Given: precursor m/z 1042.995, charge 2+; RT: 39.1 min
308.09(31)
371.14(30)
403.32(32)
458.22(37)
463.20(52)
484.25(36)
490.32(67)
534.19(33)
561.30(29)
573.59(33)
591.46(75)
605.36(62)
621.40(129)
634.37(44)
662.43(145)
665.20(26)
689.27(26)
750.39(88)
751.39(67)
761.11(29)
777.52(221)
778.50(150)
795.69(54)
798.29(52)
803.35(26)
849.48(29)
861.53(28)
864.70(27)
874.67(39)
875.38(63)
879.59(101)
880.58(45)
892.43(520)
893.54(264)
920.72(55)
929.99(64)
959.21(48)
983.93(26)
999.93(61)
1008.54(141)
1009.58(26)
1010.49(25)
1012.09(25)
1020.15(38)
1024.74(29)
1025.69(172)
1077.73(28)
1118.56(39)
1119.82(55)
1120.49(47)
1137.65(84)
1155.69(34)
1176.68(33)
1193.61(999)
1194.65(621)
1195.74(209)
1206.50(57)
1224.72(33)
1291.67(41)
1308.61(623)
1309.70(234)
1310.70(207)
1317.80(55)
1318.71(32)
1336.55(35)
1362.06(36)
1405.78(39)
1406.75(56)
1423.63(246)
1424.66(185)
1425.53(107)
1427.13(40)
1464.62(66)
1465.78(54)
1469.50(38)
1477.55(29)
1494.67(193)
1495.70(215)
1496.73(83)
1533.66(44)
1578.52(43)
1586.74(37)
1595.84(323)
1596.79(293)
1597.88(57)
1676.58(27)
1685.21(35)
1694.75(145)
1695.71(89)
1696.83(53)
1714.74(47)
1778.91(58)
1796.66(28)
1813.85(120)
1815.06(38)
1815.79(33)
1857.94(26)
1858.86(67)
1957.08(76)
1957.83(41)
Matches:
  KVYVTADN(+0.98)GQEEEYSVPR, very high
PTMs: deamidation on N8
Chemical formula: C90H137N23O34
Monoisotopic mass: 2083.9698 Da
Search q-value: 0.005
Interpreted peaks: {"y3": 371.14, "y4": 458.22, "y5": 621.40, "y6": 750.39, "y7": 879.59, "y8": 1008.54, "y10": 1193.61, "y11": 1308.61, "y12": 1423.63, "y13": 1494.67, "y14": 1595.84, "y15": 1694.75, "y16": 1857.94, "b4": 490.32, "b5": 591.46, "b6": 662.43, "b7": 777.52, "b8": 892.43, "b11": 1206.50, "b13": 1464.62, "b15": 1714.74, "b16": 1813.85, "y7-H2O": 861.53, "y9-H2O": 1118.56, "y11-NH3": 1291.67, "y13-NH3": 1477.55, "b8-NH3": 875.38, "a6": 634.37, "y7 iso1": 880.58, "b8 iso1": 893.54, "y8 iso1": 1009.58, "y10 iso1": 1194.65, "y11 iso1": 1309.70, "y12 iso1": 1424.66, "b13 iso1": 1465.78, "y13 iso1": 1495.70, "y14 iso1": 1596.79, "y15 iso1": 1695.71}

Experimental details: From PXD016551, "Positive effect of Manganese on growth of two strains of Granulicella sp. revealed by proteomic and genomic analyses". organism=Granulicella sp. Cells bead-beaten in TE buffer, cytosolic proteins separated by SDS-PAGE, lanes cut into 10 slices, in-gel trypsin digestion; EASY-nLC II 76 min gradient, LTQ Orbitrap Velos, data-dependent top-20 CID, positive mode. Conditions of this sample: strain: 5B5; genome: CP046444; material: cells (cytosolic protein extract); time: day 4 of growth; medium: PSYL5 medium. The enzyme used for digestion was trypsin. The mass spectrometer used was LTQ Orbitrap Velos, with CID as the fragmentation method. The fragment scans are low resolution (about ±0.5 m/z).